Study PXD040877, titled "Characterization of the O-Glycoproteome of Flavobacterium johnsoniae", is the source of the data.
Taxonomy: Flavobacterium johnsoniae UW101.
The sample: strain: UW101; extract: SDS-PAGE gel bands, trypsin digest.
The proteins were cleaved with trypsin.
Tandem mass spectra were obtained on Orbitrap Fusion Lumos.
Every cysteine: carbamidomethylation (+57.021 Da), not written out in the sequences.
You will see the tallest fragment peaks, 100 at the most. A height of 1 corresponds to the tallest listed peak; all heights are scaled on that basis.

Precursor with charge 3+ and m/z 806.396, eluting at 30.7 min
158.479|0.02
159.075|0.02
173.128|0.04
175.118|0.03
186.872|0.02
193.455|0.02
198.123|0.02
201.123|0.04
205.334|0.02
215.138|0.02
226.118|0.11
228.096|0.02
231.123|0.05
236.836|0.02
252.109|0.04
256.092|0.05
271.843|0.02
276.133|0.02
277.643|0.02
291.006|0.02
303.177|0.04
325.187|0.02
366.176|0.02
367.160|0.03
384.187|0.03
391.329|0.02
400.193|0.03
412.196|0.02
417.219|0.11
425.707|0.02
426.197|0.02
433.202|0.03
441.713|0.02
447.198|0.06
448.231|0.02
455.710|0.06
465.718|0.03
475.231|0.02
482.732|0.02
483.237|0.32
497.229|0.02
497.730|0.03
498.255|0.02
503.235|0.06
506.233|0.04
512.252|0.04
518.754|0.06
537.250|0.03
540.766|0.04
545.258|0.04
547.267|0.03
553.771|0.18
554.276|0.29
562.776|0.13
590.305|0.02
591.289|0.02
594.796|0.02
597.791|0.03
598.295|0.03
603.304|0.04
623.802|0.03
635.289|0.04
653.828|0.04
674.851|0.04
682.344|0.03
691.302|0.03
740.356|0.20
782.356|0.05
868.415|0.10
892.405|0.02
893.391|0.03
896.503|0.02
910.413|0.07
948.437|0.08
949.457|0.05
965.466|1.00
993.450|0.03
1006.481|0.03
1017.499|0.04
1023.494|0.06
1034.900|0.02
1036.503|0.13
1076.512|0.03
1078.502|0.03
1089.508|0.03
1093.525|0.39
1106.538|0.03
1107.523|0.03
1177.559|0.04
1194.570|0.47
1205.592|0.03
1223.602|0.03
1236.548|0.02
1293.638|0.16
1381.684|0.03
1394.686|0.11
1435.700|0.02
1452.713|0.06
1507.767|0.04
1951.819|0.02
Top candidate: (+26.02)-NDKHNFQLTVTGAPQWHNQR (90%)
Monoisotopic mass: 2416.1785 Da
Share of listed intensity explained: 84%
Bond coverage: 17 of 19
Measured neutral mass: 2416.166 Da
Peak identities: 159.075 int TG | 173.128 int TV-CO | 175.118 y1+ | 198.123 int PQ-CO | 201.123 int TV | 215.138 int LT | 226.118 int PQ | 228.096 a2+ | 252.109 int HN | 256.092 b2+ | 276.133 int FQ | 277.643 y4++ | 303.177 y2+ | 366.176 b3-H2O+ | 367.160 b3-NH3+ | 384.187 b3+ | 400.193 y3-NH3+ | 412.196 int PQW | 417.219 y3+ | 426.197 y6-NH3++ | 447.198 b7-NH3++ | 455.710 b7++ | 483.237 y7++ | 503.235 b4-H2O+ | 512.252 b8++ | 518.754 y8++ | 537.250 y4-NH3+ | 547.267 y9++ | 553.771 b9-H2O++ | 554.276 y4+ | 562.776 b9++ | 597.791 y10++ | 598.295 y10++ isotope | 603.304 b10-H2O++ | 635.289 b5+ | 653.828 b11-H2O++ | 682.344 b12-H2O++ | 740.356 y5+ | 782.356 b6+ | 868.415 y6+ | 892.405 b7-H2O+ | 893.391 b7-NH3+ | 910.413 b7+ | 948.437 y7-NH3+ | 965.466 y7+ | 1017.499 y17++ | 1023.494 b8+ | 1036.503 y8+ | 1093.525 y9+ | 1106.538 b9-H2O+ | 1107.523 b9-NH3+ | 1194.570 y10+ | 1205.592 b10-H2O+ | 1223.602 b10+ | 1293.638 y11+ | 1381.684 b12+ | 1394.686 y12+ | 1435.700 b13-NH3+ | 1452.713 b13+ | 1507.767 y13+